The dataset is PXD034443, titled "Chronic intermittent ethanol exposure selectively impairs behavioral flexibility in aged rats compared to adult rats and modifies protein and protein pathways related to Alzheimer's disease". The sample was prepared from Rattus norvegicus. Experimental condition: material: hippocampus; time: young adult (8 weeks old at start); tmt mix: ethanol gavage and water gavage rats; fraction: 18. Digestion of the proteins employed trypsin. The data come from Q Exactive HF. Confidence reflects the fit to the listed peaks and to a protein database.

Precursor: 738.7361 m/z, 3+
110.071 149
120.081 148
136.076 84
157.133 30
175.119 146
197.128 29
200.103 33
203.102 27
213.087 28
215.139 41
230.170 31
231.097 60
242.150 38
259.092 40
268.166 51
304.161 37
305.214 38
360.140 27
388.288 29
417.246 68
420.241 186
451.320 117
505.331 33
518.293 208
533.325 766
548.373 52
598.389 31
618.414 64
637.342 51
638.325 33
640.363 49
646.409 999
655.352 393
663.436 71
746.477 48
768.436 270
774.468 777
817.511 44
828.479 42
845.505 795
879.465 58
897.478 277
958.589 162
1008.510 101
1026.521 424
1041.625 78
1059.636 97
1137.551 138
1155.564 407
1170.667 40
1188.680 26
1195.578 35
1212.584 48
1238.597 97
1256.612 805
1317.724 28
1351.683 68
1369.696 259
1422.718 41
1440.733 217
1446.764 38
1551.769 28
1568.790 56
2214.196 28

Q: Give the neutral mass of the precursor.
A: 2213.186 Da, calculated as (m/z − 1.00728) × 3.

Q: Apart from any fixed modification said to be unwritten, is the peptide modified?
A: Yes. Modification entry: a TMTpro tag on the N-terminus.

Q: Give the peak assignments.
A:
175.119: y1
304.161: y2
417.246: y3
518.293: y4
655.352: y5
768.436: y6
897.478: y7
1026.521: y8
1155.564: y9
1256.612: y10
1369.696: y11
1440.733: y12
1568.790: y13
420.241: b1
533.325: b2
646.409: b3
774.468: b4
845.505: b5
958.589: b6
1059.636: b7
1188.680: b8
1317.724: b9
1446.764: b10
637.342: y5-H2O
638.325: y5-NH3
879.465: y7-H2O
1008.510: y8-H2O
1137.551: y9-H2O
1238.597: y10-H2O
1351.683: y11-H2O
1422.718: y12-H2O
1551.769: y13-NH3
828.479: b5-NH3
1041.625: b7-H2O
1170.667: b8-H2O
505.331: a2
618.414: a3
746.477: a4
817.511: a5
2214.196: precursor
197.128: internal-LT-H2O
200.103: internal-QA
203.102: internal-TE-CO
213.087: internal-TE-H2O
215.139: internal-LT
231.097: internal-TE
242.150: internal-LQ
259.092: internal-EE
360.140: internal-TEE
110.071: imm. H
305.214: tag ion

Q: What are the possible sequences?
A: [+304.2071]-DLLQALTEEELHTLER
Match probability: 99%

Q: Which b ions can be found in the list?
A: b1, b2, b3, b4, b5, b6, b7, b8, b9 and b10.

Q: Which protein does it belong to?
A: Lateral signaling target protein 2 homolog (Zfyve28, A0A8I5ZMR3), residues 269 to 284.

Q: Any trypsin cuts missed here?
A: There are none.

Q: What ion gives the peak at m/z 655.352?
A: What appears at m/z 655.352 is y5, namely the last 5 residues (HTLER), charge 1+.